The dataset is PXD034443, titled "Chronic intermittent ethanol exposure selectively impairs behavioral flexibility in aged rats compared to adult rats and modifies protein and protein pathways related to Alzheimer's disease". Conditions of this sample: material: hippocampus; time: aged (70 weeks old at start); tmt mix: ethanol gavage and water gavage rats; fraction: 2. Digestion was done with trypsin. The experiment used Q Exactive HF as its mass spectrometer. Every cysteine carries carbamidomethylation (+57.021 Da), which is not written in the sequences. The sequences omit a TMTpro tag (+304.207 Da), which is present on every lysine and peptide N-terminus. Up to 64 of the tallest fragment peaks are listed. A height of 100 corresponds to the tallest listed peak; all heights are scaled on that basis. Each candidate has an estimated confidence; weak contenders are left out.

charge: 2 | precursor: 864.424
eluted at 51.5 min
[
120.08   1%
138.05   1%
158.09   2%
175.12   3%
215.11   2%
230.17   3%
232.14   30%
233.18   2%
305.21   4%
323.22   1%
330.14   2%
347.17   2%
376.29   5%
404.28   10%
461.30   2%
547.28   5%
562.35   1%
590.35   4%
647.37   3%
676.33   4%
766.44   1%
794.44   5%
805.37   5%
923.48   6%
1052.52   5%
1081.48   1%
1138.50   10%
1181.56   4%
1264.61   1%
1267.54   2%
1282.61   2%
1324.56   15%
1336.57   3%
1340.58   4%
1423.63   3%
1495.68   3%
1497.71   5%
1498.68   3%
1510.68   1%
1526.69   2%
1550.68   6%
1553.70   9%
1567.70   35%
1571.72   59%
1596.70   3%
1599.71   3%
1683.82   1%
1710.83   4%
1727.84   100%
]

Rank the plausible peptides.
VGEGFEEETVDGR (0.99)

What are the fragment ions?
175.12: y1
232.14: y2
347.17: y3
547.28: y5
676.33: y6
805.37: y7
1081.48: y9
1138.50: y10
1267.54: y11
1324.56: y12
404.28: b1
461.30: b2
590.35: b3
647.37: b4
794.44: b5
923.48: b6
1052.52: b7
1181.56: b8
1282.61: b9
158.09: y1-NH3
215.11: y2-NH3
330.14: y3-NH3
1264.61: b9-H2O
376.29: a1
562.35: a3
766.44: a5
1727.84: parent
120.08: imm F
305.21: tag ion

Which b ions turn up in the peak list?
b1, b2, b3, b4, b5, b6, b7, b8 and b9.